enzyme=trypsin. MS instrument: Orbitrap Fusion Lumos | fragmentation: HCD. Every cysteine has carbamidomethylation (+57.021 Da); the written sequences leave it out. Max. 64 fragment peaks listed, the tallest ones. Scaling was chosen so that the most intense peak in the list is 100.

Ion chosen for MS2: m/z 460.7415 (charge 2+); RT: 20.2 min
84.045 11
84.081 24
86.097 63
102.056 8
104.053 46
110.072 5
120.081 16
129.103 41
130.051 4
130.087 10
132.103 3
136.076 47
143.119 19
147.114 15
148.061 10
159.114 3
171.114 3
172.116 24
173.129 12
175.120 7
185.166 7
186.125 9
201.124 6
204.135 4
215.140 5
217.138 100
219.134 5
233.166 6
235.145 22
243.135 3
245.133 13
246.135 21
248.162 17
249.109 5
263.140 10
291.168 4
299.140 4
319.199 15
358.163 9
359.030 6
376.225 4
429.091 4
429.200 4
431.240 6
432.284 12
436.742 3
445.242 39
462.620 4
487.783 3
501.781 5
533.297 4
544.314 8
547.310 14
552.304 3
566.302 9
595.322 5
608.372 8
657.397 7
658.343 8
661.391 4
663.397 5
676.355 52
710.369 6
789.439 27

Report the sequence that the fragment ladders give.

With m/z 460.7415 and charge 2+, the precursor has a neutral mass of 919.468 Da.

Reading the y ions from the C-terminus, with water plus a proton (19.018) as the start:
y1 147.114: +128.096 = K
y2 248.162: +101.048 = T
y3 319.199: +71.037 = A
y4 432.284: +113.085 = L/I
y5 547.310: +115.026 = D
y6 676.355: +129.045 = E
y7 789.439: +113.084 = L/I
From: last y ion; to: whole peptide (MH+); difference: 131.04 = M

The peptide in the match is MLEDIATK, at 919.468 Da by calculation. The mass differences alone cannot distinguish L from I.

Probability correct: 99%
Ions assigned:
  84.045 Imm-E-H2O
  84.081 Imm-K-NH3
  86.097 Imm-L/I
  102.056 Imm-E
  104.053 Imm-M
  129.103 y1-H2O
  130.087 y1-NH3
  147.114 y1
  215.140 internal LE-CO
  217.138 a2
  243.135 internal LE
  245.133 b2
  248.162 y2
  319.199 y3
  358.163 internal LED
  429.200 internal EDIA
  432.284 y4
  547.310 y5
  658.343 y6-H2O
  676.355 y6
  789.439 y7